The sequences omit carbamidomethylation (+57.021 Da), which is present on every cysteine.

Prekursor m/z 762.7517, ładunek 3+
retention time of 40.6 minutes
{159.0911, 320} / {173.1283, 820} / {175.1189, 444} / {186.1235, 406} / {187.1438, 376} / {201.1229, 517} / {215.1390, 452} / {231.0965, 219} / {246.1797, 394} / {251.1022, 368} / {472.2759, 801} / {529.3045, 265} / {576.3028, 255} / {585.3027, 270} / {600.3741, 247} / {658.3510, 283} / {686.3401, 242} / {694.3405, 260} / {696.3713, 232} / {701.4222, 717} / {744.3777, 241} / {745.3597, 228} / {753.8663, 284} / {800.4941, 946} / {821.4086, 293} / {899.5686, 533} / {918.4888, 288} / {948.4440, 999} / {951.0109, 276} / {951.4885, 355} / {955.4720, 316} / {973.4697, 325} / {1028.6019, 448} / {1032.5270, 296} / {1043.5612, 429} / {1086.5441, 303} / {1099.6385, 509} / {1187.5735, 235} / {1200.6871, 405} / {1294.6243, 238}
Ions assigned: imm W at 159.0911 | a2 at 173.1283 | internal-GK at 186.1235 | internal-TL-CO at 187.1438 | b2 at 201.1229 | internal-TL at 215.1390 | y2 at 246.1797 | y4 at 472.2759 | b11-H2O²⁺ at 585.3027 | y5 at 600.3741 | a7 at 658.3510 | b7 at 686.3401 | b13²⁺ at 694.3405 | y6 at 701.4222 | y7 at 800.4941 | y8 at 899.5686 | y17²⁺ at 951.0109 | b9-H2O at 955.4720 | b9 at 973.4697 | y9 at 1028.6019 | y19²⁺ at 1043.5612 | b10 at 1086.5441 | y10 at 1099.6385 | y11 at 1200.6871
Best match: SIGKGQDWTLTAEVVTKPEVK
Probability correct: 99%
Measured neutral mass: 2285.233 Da | Residues whose order the peaks leave open: S1-I2, G3-K4, G5-D7, W8-T9, P18-E19, V20-K21
Probable second peptide in the scan: TEDFNTQLNDSLK (2+), giving b2 at 231.0965 | y5 at 576.3028 | y8 at 918.4888 | y9 at 1032.5270 | y11 at 1294.6243

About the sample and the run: Proteins were cut into peptides with trypsin.